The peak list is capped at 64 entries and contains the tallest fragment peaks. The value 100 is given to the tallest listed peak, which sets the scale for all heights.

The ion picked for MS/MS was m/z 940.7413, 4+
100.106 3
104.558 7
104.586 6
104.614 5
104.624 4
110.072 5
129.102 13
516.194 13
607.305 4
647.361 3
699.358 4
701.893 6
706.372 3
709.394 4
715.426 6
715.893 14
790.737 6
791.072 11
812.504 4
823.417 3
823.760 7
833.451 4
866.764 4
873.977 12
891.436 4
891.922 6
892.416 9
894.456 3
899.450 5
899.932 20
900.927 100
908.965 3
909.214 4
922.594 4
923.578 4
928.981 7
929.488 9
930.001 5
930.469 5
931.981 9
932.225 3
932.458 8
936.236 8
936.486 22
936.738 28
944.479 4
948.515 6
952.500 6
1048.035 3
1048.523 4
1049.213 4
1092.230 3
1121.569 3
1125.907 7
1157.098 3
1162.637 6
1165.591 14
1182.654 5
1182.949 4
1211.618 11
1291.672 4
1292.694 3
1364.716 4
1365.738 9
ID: KSGLTEVTIHGGIHPDVDTHFQVETINKVNSATSK, probability 0.90
PTMs: none
Calculated monoisotopic mass: 3758.9228 Da
Mass error: +3.5 ppm
Cleavages seen: 12 of 34
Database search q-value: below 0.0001
From protein: 5-amino-6-(D-ribitylamino)uracil--L-tyrosine 4-hydroxyphenyl transferase 2 (cofH2, Q6M160)
Neutral mass: 3758.936 Da
Residues whose order the peaks leave open: K1-I9, H10-I13, P15-D18, T19-H20, T25-I26, N27-K28, N30-K35
Fragment assignments:
  110.07 imm(H)
  129.10 y1-H2O
  607.31 y6
  647.36 b13^2+
  706.37 y7
  715.89 b14^2+
  790.74 b22^3+
  791.07 b22^3+ iso1
  823.76 b23^3+
  833.45 y15^2+
  866.76 b24^3+
  928.98 b18^2+
  929.49 b18^2+ iso1
  936.24 parent-H2O^4+
  936.49 parent-NH3^4+
  936.74 parent-NH3^4+ iso1
  944.48 y26^3+
  948.52 y9
  952.50 y17^2+
  1048.04 b20^2+
  1121.57 b21^2+
  1162.64 y11
  1165.59 y21^2+
  1291.67 y12

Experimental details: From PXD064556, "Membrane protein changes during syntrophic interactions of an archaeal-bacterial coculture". Organisms in this study: Nitratidesulfovibrio vulgaris str. Hildenborough and Methanococcus maripaludis S2. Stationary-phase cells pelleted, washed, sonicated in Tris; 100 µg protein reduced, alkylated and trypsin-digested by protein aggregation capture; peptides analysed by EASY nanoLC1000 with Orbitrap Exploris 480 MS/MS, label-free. The sample: treatment: monoculture; material: whole cells; medium: CCMA medium, anaerobic, 37 °C; time: stationary phase. Protein digestion was performed with trypsin. How were the spectra acquired? On Orbitrap Exploris 480, using HCD.